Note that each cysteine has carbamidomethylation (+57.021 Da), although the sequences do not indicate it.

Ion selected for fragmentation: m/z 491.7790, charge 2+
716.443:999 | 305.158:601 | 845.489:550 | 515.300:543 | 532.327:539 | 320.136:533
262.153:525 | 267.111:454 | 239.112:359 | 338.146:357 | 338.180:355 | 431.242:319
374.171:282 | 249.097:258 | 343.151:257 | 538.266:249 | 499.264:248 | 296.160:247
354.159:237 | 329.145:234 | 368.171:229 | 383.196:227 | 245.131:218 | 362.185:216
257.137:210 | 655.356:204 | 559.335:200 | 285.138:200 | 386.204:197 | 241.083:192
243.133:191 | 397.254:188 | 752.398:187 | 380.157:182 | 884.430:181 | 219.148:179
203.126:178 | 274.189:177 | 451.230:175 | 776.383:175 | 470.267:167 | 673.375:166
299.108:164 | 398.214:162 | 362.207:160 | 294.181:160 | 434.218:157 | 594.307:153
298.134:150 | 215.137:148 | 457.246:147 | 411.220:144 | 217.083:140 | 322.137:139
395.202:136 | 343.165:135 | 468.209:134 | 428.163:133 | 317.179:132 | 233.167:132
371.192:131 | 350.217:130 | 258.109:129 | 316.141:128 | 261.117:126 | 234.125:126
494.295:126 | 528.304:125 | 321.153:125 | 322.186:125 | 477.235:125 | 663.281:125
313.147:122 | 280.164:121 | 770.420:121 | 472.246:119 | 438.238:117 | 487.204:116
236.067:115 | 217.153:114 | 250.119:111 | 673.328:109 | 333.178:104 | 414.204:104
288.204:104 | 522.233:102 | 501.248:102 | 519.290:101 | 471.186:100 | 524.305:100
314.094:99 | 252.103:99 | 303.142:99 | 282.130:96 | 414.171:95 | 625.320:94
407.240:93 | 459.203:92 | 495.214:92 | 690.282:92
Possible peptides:
1) HEALPIFR (95%)
Intensity explained: 29%; Order not fixed by the main ion series: P5-I6, F7-R8
Peaks accounted for: y2 = 322.19, y4 = 532.33, y6 = 716.44, y7 = 845.49, b2 = 267.11, b3 = 338.15, b4 = 451.23, y2-NH3 = 305.16, y4-NH3 = 515.30, y6-NH3 2+ = 350.22, b2-H2O = 249.10, b3-H2O = 320.14, a2 = 239.11

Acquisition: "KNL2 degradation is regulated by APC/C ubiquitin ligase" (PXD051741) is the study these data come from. Sample: Arabidopsis thaliana. The sample: extract: IgG bead affinity purification, in-gel tryptic digest. Protein cleavage by trypsin. Instrument of acquisition: maXis.